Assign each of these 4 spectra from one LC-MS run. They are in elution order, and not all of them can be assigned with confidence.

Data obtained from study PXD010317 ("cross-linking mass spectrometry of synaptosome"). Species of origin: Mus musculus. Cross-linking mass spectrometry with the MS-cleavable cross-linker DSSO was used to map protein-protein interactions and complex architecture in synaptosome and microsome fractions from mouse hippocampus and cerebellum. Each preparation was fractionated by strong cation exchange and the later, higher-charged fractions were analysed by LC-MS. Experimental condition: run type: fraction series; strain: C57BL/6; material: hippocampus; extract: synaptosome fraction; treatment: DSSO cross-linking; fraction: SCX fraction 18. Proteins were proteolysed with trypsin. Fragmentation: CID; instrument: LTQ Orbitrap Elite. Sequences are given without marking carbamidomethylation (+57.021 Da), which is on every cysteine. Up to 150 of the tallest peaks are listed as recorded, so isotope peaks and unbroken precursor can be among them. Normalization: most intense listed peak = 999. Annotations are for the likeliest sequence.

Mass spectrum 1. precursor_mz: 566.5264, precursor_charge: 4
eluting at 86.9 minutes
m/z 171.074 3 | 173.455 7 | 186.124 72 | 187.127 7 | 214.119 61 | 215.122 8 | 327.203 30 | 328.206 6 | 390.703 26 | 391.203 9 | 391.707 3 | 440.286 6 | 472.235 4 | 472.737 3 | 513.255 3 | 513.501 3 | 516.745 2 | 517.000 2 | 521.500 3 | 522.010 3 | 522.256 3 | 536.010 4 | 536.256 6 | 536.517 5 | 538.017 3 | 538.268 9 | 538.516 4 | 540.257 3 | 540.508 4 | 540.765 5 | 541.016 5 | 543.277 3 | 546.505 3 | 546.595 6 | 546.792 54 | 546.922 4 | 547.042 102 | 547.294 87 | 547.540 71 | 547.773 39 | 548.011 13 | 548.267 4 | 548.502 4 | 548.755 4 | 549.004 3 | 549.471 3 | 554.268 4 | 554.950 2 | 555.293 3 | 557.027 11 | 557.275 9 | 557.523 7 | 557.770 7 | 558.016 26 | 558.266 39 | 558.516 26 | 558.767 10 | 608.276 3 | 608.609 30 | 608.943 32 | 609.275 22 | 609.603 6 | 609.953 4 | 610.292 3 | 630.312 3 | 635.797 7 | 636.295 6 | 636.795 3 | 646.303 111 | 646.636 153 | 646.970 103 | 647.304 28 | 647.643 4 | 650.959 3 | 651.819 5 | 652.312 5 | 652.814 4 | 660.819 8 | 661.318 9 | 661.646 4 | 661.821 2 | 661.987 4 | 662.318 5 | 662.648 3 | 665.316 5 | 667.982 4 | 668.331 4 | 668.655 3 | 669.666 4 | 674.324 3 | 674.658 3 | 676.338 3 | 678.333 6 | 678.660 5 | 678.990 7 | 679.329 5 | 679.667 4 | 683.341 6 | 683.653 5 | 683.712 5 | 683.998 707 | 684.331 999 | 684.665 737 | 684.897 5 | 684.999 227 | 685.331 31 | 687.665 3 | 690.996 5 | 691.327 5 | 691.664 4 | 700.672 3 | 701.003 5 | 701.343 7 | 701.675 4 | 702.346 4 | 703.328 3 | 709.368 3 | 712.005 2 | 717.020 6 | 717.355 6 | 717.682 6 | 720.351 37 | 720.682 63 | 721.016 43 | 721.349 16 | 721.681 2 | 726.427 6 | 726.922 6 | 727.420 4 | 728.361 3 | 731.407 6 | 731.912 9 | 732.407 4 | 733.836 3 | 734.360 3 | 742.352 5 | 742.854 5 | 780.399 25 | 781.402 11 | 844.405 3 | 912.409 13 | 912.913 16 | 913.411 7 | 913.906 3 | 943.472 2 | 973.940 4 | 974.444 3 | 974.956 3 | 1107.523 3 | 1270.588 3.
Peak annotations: 186.124 a2, 187.127 a2 isotope, 214.119 b2, 215.122 b2 isotope, 327.203 b3, 328.206 b3 isotope, 390.703 y7 2+, 391.203 y7 2+ isotope, 391.707 y7 2+ 2nd isotope, 440.286 b4, 472.235 y8 2+, 472.737 y8 2+ isotope, 538.017 y19 4+, 608.609 y16 3+, 608.943 y16 3+ isotope, 609.275 y16 3+ 2nd isotope, 646.303 y17 3+, 646.636 y17 3+ isotope, 646.970 y17 3+ 2nd isotope, 647.304 y17 3+ 3rd isotope, 651.819 b12-H2O 2+, 652.312 b12-NH3 2+, 652.814 b12-NH3 2+ isotope, 660.819 b12 2+, 661.318 b12 2+ isotope, 661.821 b12 2+ 2nd isotope, 683.341 y6, 683.998 y18 3+, 684.331 y18 3+ isotope, 684.665 y18 3+ 2nd isotope, 684.999 y18 3+ 3rd isotope, 717.020 y19 3+, 717.355 y19 3+ isotope, 733.836 b13-NH3 2+, 742.352 b13 2+, 742.854 b13 2+ isotope, 780.399 b7, 781.402 b7 isotope, 912.409 y16 2+, 912.913 y16 2+ isotope, 913.411 y16 2+ 2nd isotope, 913.906 y16 2+ 3rd isotope
Proposed sequence: NVIIWGN[Ammonia-loss]HSSTQYPDVNHAK
Conf.: very low
Alternative assignments: none

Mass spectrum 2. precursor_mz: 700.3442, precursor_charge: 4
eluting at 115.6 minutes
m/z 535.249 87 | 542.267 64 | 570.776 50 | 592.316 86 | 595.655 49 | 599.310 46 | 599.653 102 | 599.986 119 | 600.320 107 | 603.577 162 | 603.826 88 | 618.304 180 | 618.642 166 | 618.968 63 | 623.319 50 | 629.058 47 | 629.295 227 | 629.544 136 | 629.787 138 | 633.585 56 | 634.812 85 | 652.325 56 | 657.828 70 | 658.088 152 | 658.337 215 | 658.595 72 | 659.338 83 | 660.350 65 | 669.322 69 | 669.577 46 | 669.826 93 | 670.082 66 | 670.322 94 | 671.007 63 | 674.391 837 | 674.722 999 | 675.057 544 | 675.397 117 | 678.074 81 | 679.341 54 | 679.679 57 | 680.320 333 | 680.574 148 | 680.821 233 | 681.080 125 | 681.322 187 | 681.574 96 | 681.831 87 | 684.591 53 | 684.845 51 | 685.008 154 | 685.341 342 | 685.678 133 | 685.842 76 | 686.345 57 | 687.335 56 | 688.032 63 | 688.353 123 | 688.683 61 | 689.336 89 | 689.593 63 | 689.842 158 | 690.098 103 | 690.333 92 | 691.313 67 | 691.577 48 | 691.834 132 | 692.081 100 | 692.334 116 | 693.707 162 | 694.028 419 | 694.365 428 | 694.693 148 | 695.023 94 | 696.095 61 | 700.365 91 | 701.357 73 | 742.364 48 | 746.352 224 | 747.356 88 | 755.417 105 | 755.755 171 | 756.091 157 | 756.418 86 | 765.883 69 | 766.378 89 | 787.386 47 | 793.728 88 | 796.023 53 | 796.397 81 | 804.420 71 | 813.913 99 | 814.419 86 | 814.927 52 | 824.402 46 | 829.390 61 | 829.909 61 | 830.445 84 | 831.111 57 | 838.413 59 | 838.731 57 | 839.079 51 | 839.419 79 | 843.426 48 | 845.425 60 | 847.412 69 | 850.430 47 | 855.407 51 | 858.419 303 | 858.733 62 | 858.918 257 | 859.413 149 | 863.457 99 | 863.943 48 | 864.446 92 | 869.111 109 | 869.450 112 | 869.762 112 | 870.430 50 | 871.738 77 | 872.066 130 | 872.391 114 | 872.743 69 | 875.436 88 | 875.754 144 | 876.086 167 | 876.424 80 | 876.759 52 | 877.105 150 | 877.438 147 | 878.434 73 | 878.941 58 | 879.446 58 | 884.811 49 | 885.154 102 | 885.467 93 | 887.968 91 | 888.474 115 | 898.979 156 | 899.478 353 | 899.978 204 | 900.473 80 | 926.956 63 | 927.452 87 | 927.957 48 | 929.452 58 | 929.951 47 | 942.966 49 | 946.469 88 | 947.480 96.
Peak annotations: -
Proposed sequence: unidentified

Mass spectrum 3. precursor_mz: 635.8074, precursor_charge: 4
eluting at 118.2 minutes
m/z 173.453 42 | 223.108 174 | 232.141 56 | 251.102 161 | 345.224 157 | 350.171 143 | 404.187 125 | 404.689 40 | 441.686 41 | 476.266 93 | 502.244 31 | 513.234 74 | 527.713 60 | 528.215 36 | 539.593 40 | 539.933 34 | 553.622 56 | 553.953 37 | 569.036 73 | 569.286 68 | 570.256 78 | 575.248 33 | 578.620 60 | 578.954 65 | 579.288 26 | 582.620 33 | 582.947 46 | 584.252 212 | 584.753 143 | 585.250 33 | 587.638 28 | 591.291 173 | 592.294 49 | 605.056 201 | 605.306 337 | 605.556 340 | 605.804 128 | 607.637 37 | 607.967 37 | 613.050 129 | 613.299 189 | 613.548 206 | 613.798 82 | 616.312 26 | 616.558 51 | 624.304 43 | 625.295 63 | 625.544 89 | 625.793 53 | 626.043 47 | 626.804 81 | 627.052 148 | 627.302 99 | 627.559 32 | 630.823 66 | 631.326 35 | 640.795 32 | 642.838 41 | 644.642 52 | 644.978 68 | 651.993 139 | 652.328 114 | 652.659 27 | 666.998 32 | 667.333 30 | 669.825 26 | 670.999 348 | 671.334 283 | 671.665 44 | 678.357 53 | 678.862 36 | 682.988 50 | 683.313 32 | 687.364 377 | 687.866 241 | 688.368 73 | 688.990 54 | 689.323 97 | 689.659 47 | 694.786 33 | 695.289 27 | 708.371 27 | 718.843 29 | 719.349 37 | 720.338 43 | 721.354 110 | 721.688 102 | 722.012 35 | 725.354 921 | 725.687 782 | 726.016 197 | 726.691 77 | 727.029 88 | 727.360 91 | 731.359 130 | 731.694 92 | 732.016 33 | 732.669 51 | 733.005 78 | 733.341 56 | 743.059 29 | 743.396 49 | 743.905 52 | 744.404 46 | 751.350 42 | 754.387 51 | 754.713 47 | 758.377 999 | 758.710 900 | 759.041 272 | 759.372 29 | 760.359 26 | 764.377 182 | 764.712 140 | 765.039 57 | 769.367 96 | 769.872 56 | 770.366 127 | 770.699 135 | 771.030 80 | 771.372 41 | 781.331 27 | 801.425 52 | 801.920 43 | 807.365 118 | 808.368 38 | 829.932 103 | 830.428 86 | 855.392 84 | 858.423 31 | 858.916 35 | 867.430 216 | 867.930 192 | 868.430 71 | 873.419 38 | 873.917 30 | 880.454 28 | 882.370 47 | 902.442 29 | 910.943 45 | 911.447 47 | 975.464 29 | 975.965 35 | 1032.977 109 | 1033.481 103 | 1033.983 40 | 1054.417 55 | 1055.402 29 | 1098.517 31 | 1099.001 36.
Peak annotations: 232.141 y2, 345.224 y3, 404.187 y7 2+, 404.689 y7 2+ isotope, 441.686 b7 2+, 476.266 y4, 502.244 y9 2+, 527.713 b9 2+, 528.215 b9 2+ isotope, 553.622 y15 3+, 553.953 y15 3+ isotope, 575.248 b10-H2O 2+, 578.620 b15 3+, 578.954 b15 3+ isotope, 579.288 b15 3+ 2nd isotope, 584.252 b10 2+, 584.753 b10 2+ isotope, 585.250 b10 2+ 2nd isotope, 591.291 y5, 592.294 y5 isotope, 607.637 b16 3+, 607.967 b16 3+ isotope, 630.823 y11 2+, 631.326 y11 2+ isotope, 640.795 b11 2+, 678.357 y12-H2O 2+, 678.862 y12-H2O 2+ isotope, 687.364 y12 2+, 687.866 y12 2+ isotope, 688.368 y12 2+ 2nd isotope, 688.990 b18 3+, 689.323 b18 3+ isotope, 689.659 b18 3+ 2nd isotope, 718.843 b12 2+, 719.349 b12 2+ isotope, 720.338 y6, 732.669 b19 3+, 733.005 b19 3+ isotope, 733.341 b19 3+ 2nd isotope, 743.905 y13 2+, 744.404 y13 2+ isotope, 760.359 b13-H2O 2+, 769.367 b13 2+, 769.872 b13 2+ isotope, 770.366 b20 3+, 770.699 b20 3+ isotope, 771.030 b20 3+ 2nd isotope, 801.425 y14 2+, 801.920 y14 2+ isotope, 807.365 y7, 808.368 y7 isotope, 829.932 y15 2+, 830.428 y15 2+ isotope, 858.423 b15-H2O 2+, 867.430 b15 2+, 867.930 b15 2+ isotope, 868.430 b15 2+ 2nd isotope, 880.454 y16 2+, 882.370 b7, 902.442 b16-NH3 2+, 910.943 b16 2+, 911.447 b16 2+ isotope, 975.464 b17 2+, 975.965 b17 2+ isotope, 1032.977 b18 2+, 1033.481 b18 2+ isotope, 1033.983 b18 2+ 2nd isotope, 1054.417 b9
Proposed sequence: KTS[Formyl]CEFTGDILRTPVSEDMLGR
Conf.: low
Alternative assignments: KT[Formyl]SCEFTGDILRTPVSEDMLGR (very low)
The peaks do not settle the modification site.

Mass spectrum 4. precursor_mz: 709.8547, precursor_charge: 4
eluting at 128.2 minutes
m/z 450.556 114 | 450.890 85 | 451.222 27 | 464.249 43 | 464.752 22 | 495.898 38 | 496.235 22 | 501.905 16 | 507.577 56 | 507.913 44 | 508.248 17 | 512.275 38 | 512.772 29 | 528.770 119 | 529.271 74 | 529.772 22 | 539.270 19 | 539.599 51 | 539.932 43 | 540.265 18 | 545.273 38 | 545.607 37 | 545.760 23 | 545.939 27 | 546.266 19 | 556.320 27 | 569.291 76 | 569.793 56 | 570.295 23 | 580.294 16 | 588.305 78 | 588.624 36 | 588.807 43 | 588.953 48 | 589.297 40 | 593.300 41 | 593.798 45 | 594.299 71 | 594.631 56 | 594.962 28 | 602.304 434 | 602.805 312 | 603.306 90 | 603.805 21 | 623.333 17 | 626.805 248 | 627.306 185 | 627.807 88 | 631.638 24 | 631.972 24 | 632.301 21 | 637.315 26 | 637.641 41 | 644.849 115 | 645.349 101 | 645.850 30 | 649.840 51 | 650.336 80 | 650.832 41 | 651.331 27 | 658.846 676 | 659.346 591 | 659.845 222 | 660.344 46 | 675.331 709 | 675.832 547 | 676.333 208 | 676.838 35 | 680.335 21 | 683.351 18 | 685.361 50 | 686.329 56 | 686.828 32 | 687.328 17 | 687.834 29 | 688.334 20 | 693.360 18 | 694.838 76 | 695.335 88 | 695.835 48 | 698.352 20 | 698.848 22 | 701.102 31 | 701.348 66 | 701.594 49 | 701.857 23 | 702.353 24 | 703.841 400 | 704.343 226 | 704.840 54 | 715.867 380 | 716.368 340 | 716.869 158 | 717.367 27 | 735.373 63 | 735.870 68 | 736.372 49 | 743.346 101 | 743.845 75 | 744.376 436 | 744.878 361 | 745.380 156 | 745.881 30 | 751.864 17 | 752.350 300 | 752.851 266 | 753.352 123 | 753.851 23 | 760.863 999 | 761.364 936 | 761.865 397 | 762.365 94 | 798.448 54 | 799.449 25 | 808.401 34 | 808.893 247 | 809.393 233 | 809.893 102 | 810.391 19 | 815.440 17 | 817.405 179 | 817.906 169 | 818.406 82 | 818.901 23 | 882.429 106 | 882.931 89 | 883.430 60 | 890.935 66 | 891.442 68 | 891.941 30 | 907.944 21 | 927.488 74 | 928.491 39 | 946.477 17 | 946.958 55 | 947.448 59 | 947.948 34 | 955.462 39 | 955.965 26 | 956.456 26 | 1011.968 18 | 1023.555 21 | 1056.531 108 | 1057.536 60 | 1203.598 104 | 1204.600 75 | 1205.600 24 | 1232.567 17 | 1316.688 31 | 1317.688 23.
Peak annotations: 450.556 y12 3+, 450.890 y12 3+ isotope, 451.222 y12 3+ 2nd isotope, 464.249 b8 2+, 464.752 b8 2+ isotope, 507.577 y14 3+, 507.913 y14 3+ isotope, 508.248 y14 3+ 2nd isotope, 512.275 y9 2+, 512.772 y9 2+ isotope, 528.770 b9 2+, 529.271 b9 2+ isotope, 529.772 b9 2+ 2nd isotope, 545.273 y15 3+, 545.607 y15 3+ isotope, 545.939 y15 3+ 2nd isotope, 556.320 b5, 569.291 y10 2+, 569.793 y10 2+ isotope, 570.295 y10 2+ 2nd isotope, 593.300 b10-H2O 2+, 593.798 b10-H2O 2+ isotope, 594.299 y16 3+, 594.631 y16 3+ isotope, 594.962 y16 3+ 2nd isotope, 602.304 b10 2+, 602.805 b10 2+ isotope, 603.306 b10 2+ 2nd isotope, 603.805 b10 2+ 3rd isotope, 626.805 y11 2+, 627.306 y11 2+ isotope, 627.807 y11 2+ 2nd isotope, 637.315 y17 3+, 649.840 b11-H2O 2+, 650.336 b11-NH3 2+, 650.832 b11-NH3 2+ isotope, 651.331 b11-NH3 2+ 2nd isotope, 658.846 b11 2+, 659.346 b11 2+ isotope, 659.845 b11 2+ 2nd isotope, 660.344 b11 2+ 3rd isotope, 675.331 y12 2+, 675.832 y12 2+ isotope, 676.333 y12 2+ 2nd isotope, 676.838 y12 2+ 3rd isotope, 685.361 b6, 694.838 y13-H2O 2+, 695.335 y13-NH3 2+, 695.835 y13-NH3 2+ isotope, 703.841 y13 2+, 704.343 y13 2+ isotope, 704.840 y13 2+ 2nd isotope, 715.867 b12 2+, 716.368 b12 2+ isotope, 716.869 b12 2+ 2nd isotope, 717.367 b12 2+ 3rd isotope, 735.373 b13-H2O 2+, 735.870 b13-NH3 2+, 736.372 b13-NH3 2+ isotope, 744.376 b13 2+, 744.878 b13 2+ isotope, 745.380 b13 2+ 2nd isotope, 745.881 b13 2+ 3rd isotope, 751.864 y14-H2O 2+, 752.350 y14-NH3 2+, 752.851 y14-NH3 2+ isotope, 753.352 y14-NH3 2+ 2nd isotope, 753.851 y14-NH3 2+ 3rd isotope, 760.863 y14 2+, 761.364 y14 2+ isotope, 761.865 y14 2+ 2nd isotope, 762.365 y14 2+ 3rd isotope, 798.448 b7, 799.449 b7 isotope, 808.401 y15-H2O 2+, 808.893 y15-NH3 2+, 809.393 y15-NH3 2+ isotope, 809.893 y15-NH3 2+ 2nd isotope, 810.391 y15-NH3 2+ 3rd isotope, 815.440 y7, 817.405 y15 2+, 817.906 y15 2+ isotope, 818.406 y15 2+ 2nd isotope, 818.901 y15 2+ 3rd isotope, 882.429 y16-NH3 2+, 882.931 y16-NH3 2+ isotope, 883.430 y16-NH3 2+ 2nd isotope, 890.935 y16 2+, 891.442 y16 2+ isotope, 891.941 y16 2+ 2nd isotope, 927.488 b8, 928.491 b8 isotope, 955.462 y17 2+, 955.965 y17 2+ isotope, 1056.531 b9, 1057.536 b9 isotope, 1203.598 b10, 1204.600 b10 isotope, 1205.600 b10 2nd isotope, 1316.688 b11, 1317.688 b11 isotope
Proposed sequence: TNRLAELEEFINGPN[Deamidated]NAHIQQVGDR
Conf.: high
Alternative assignments: TNRLAELEEFINGPNN[Deamidated]AHIQQVGDR (very low)
The peaks do not settle the modification site.
Modified residues: deamidation on N15
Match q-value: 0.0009